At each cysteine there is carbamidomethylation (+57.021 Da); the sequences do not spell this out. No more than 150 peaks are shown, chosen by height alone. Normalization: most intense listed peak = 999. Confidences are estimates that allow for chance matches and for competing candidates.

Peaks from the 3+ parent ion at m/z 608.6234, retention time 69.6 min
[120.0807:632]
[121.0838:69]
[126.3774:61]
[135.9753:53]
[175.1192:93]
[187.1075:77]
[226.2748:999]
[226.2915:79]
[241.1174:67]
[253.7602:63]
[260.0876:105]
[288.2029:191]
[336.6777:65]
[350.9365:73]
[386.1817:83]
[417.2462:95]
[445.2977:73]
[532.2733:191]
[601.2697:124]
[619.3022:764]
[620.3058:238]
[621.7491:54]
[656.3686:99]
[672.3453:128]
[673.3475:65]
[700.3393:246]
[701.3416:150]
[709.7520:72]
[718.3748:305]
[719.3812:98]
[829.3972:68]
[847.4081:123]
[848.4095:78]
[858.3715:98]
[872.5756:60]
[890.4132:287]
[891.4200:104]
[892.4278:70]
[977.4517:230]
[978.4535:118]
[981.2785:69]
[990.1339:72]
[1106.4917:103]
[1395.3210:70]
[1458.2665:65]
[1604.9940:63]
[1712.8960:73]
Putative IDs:
1. TFHTGGVFSGDVSDEIR - very strong
Formula: C79H118N22O28
Monoisotopic mass: 1822.8486 Da
Bond coverage: 11 of 16
Measured neutral mass: 1822.848 Da
Interpreted peaks: 120.08 imm F, 121.08 imm F isotope, 175.12 y1, 187.11 internal VS, 260.09 internal SGD, 288.20 y2, 386.18 b3, 417.25 y3, 532.27 y4, 601.27 b6, 619.30 y5, 620.31 y5 isotope, 672.35 a7, 673.35 a7 isotope, 700.34 b7, 701.34 b7 isotope, 718.37 y6, 719.38 y6 isotope, 829.40 b8-H2O, 847.41 b8, 848.41 b8 isotope, 890.41 y8, 891.42 y8 isotope, 892.43 y8 2nd isotope, 977.45 y9, 978.45 y9 isotope, 1106.49 b11

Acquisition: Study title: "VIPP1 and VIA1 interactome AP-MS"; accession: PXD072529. The study's record names Synechocystis sp. PCC 6803 and Chlamydomonas reinhardtii. The sample: extract: co-immunoprecipitation eluate, in-gel trypsin digest. Digest: trypsin. Which fragmentation method? HCD.